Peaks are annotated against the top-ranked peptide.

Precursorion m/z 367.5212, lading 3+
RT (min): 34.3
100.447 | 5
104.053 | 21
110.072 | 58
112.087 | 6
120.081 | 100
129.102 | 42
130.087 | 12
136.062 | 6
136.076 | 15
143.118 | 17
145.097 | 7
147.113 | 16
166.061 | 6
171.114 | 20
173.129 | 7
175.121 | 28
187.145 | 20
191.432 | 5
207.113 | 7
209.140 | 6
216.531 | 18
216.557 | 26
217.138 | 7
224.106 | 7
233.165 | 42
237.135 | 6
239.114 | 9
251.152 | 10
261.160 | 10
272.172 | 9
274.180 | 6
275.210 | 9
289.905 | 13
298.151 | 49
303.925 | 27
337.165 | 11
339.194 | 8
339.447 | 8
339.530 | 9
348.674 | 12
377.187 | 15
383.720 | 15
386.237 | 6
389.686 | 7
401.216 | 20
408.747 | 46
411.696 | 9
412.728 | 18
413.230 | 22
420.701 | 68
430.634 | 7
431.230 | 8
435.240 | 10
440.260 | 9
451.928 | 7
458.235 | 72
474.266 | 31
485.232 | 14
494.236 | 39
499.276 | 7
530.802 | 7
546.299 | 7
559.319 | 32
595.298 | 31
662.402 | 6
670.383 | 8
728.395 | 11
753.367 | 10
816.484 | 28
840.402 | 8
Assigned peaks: 175.121 y1, 401.216 y3, 458.235 y4, 595.298 y5, 298.151 y5^2, 348.674 y6^2, 753.367 y7, 377.187 y7^2, 840.402 y8, 420.701 y8^2, 494.236 y9^2, 261.160 b2, 411.696 y8-H2O^2, 485.232 y9-H2O^2, 233.165 a2, 239.114 TH internal, 110.072 immonium H, 112.087 immonium R-NH3, 120.081 immonium F
Shortlist: {"LFSGTHGPER": 0.99}
Chemical formula: C48H73N15O15; Error: +0.6 ppm; Share of listed intensity explained: 47%; Bonds covered: 8 of 9; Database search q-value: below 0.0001; From protein: Mediator of DNA damage checkpoint protein 1 (Mdc1, Q5PSV9); Residues whose order the peaks leave open: P8-E9

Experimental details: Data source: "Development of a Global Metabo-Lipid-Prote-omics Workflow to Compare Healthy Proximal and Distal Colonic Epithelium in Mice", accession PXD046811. Material from Mus musculus was analysed. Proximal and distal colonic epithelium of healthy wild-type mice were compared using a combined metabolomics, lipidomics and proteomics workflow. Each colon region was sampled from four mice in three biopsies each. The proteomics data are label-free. The sample: genotype: wild type; health: healthy. Enzymatic digestion was performed using trypsin. Instrument and fragmentation method: Q Exactive HF-X, HCD.